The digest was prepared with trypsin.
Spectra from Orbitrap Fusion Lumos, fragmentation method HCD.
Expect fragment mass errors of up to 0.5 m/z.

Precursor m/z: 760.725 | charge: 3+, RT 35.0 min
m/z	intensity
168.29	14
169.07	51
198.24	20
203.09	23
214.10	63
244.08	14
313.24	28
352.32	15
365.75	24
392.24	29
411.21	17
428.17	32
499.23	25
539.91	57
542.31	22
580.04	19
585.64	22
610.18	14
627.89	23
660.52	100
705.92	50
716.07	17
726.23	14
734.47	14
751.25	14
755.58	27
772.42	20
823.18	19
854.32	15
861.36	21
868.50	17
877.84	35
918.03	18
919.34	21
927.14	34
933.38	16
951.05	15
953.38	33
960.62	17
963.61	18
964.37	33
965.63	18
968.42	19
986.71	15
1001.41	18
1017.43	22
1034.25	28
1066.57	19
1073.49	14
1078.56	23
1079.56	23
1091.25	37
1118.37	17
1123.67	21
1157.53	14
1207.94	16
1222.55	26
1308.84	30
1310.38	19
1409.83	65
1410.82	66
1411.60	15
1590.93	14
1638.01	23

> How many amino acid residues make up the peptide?
Peptide length = 20 residues.

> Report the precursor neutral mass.
2279.153 Da, i.e. (m/z − 1.00728) × 3.

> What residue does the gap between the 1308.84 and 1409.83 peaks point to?
The distance between the peaks is 100.99, which fits the residue mass of threonine (T), 101.05.

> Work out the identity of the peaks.
  214.10 b2
  411.21 b4-NH3
  428.17 b4
  539.91 y9++
  716.07 b13++
  772.42 b7
  918.03 y16-H2O++
  927.14 y16++
  963.61 y8
  968.42 b17++ or y17-H2O++
  1034.25 y18++
  1073.49 b10
  1078.56 y9
  1091.25 y19++
  1308.84 y11
  1409.83 y12
  1410.82 y12 M+1
  1638.01 y14

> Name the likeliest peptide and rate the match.
1) VNLTTNEVTTEDLDFELAKK (0.99)

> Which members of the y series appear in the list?
y8, y9, y11, y12, y14, y16, y18 and y19.

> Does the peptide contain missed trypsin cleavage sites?
No cut occurred after K19, so the count is 1.

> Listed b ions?
b2, b4, b7, b10 and b13.